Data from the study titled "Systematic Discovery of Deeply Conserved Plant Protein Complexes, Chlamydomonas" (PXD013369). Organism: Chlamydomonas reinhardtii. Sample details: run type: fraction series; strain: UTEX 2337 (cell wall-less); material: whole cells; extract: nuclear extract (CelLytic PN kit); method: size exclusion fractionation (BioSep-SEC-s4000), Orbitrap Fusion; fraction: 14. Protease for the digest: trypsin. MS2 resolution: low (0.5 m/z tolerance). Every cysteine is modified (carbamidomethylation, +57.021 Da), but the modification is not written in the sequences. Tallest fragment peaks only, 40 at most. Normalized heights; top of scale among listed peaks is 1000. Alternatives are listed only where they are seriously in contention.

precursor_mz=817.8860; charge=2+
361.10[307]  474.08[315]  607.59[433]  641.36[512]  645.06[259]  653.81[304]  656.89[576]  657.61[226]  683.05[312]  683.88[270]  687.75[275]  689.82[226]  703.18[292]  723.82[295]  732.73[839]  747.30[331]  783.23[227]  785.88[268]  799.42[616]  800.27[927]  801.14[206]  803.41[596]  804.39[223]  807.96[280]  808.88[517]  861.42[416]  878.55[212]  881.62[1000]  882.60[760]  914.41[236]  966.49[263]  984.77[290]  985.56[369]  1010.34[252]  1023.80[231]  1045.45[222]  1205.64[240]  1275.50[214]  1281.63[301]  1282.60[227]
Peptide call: AVVCCALNDSAIEGR (very strong)
PTMs: only the fixed ones | Chemical formula: C65H111N21O24S2 | Bond coverage: 7 of 14 | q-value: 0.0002 | Taxon: Chlamydomonas reinhardtii | Neutral mass: 1633.757 Da
Labelled peaks:
361.10[307][y3]  474.08[315][y4]  607.59[433][?]  641.36[512][?]  645.06[259][?]  653.81[304][?]  656.89[576][?]  657.61[226][?]  683.05[312][?]  683.88[270][?]  687.75[275][?]  689.82[226][?]  703.18[292][?]  723.82[295][y13-H2O 2+]  732.73[839][y13 2+]  747.30[331][y7]  783.23[227][?]  785.88[268][?]  799.42[616][?]  800.27[927][?]  801.14[206][?]  803.41[596][?]  804.39[223][?]  807.96[280][?]  808.88[517][precursor-H2O 2+]  861.42[416][y8]  878.55[212][?]  881.62[1000][?]  882.60[760][?]  914.41[236][?]  966.49[263][?]  984.77[290][?]  985.56[369][?]  1010.34[252][?]  1023.80[231][?]  1045.45[222][y10]  1205.64[240][y11]  1275.50[214][?]  1281.63[301][?]  1282.60[227][?]